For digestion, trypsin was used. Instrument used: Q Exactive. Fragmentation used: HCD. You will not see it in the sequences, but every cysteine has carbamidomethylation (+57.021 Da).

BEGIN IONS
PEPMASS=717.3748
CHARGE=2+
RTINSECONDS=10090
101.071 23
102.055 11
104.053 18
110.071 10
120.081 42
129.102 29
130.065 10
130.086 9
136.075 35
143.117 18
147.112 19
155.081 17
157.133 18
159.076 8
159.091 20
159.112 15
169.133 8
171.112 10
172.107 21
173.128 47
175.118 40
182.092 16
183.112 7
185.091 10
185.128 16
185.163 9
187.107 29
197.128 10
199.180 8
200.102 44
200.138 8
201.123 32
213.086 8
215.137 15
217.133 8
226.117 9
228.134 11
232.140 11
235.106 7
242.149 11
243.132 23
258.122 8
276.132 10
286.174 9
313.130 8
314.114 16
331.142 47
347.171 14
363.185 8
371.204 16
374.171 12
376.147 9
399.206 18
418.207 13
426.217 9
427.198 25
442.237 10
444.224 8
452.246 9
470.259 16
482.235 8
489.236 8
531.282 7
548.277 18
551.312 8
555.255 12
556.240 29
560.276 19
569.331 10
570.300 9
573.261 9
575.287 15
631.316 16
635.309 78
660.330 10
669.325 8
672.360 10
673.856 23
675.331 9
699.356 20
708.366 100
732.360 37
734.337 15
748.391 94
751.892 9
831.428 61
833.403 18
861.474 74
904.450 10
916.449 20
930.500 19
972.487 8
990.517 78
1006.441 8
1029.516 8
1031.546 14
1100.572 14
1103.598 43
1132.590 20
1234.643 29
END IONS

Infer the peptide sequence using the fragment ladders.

Precursor record: m/z 717.3748 | charge 2+ | neutral mass 1432.735 Da.

Beginning at water plus a proton (19.018), read the y ions from the C-terminus:
y1 175.118: +156.100 = R
y2 232.140: +57.022 = G
y(n) 548.277: +316.137 = perhaps C(+57.02) + R (order unknown)
y(n) 635.309: +87.032 = S
y(n) 748.391: +113.082 = L/I
y(n) 861.474: +113.083 = L/I
y(n) 990.517: +129.043 = E
y(n) 1103.598: +113.081 = L/I
y(n) 1234.643: +131.045 = M
From the last y ion up to MH+: 199.10 = perhaps A + Q (order unknown)

b ladder, read from the N-terminal end, beginning with a proton (1.007):
b2 200.102: +199.095 = perhaps A + Q (order unknown)
b3 331.142: +131.040 = M
b4 444.224: +113.082 = L/I

Together the steps give <gap 199.095>MLELLS<gap 316.137>GR, with each open stretch written as its mass. L = Leu or Ile.

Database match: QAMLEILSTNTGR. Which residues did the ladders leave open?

- QA: calculated 199.096, observed 199.095
- TNT: calculated 316.138, observed 316.137
Total: 1432.734 Da calculated, 1432.735 Da from the precursor.

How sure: 0.99
Assigned peaks:
ion	m/z
a1	101.07
E immonium	102.06
M immonium	104.05
internal TG	159.08
a2	172.11
internal LS-CO	173.13
y1	175.12
b2-H2O	182.09
internal LS-H2O	183.11
b2	200.10
internal LS	201.12
internal LE-CO	215.14
y2	232.14
internal LE	243.13
b3-H2O	313.13
b3-NH3	314.11
b3	331.14
internal MLE	374.17
b4-H2O	426.22
b4-NH3	427.20
b4	444.22
y5	548.28
b5-H2O	555.26
b5-NH3	556.24
y6	635.31
b6-NH3	669.33
p-H2O^2+	708.37
y7	748.39
y8	861.47
y9	990.52
y10	1103.60
y11	1234.64